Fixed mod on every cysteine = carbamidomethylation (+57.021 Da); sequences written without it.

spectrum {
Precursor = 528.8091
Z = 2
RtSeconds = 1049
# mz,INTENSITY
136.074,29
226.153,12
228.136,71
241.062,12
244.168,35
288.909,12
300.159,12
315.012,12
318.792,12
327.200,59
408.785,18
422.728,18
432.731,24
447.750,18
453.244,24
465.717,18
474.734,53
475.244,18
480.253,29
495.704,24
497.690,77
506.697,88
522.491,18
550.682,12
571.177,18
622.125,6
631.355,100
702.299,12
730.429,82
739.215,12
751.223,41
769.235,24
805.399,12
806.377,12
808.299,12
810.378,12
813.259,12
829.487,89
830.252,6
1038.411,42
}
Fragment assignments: 228.136: b_2, 327.200: b_3, 631.355: y_6, 730.429: y_7, 829.487: y_8
Candidate peptides: {"VQVVGVDGKR": "probable"}
PTMs: none; Calculated monoisotopic mass: 1055.6087 Da; Precursor mass error: -4.8 ppm; Bond coverage: 3 of 9; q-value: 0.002; Order not shown by the fragments: V1-Q2, G5-R10

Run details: The sample originates from Actinidia chinensis. Sample details: material: extracellular vesicles from pollen; treatment: germinated pollen; medium: germination medium (10% sucrose, boric acid, calcium nitrate). The peptides come from proteins digested with trypsin. Tandem mass spectra were obtained on TripleTOF 6600.